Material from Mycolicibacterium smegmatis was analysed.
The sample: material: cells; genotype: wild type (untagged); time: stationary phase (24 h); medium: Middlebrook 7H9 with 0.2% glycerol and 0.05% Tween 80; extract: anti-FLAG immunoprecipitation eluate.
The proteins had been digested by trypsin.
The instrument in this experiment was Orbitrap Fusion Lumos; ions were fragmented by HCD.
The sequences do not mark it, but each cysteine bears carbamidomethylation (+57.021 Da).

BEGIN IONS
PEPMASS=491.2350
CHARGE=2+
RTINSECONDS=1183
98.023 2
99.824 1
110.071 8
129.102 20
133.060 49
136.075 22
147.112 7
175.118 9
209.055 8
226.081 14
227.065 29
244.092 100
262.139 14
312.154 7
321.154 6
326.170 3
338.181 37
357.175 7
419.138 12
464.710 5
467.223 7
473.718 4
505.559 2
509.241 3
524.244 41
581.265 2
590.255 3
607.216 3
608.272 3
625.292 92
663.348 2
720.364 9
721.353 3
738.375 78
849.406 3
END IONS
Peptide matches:
  DQLTGEYR: near certain
Modifications: none
Chemical formula: C41H64N12O16
Monoisotopic mass: 980.4563 Da
Error: -0.9 ppm
Explained intensity: 74%
Bond coverage: 6 of 7
Protein: Amino acid carrier protein (MSMEG_1052, A0QRB1)
Precursor neutral mass: 980.455 Da
Peaks accounted for:
ion	m/z
imm. Y	136.075
y1	175.118
b2-H2O	226.081
b2-NH3	227.065
b2	244.092
y2-NH3	321.154
y2	338.181
b3	357.175
y3	467.223
y4	524.244
y5	625.292
y6-H2O	720.364
y6-NH3	721.353
y6	738.375
y7-NH3	849.406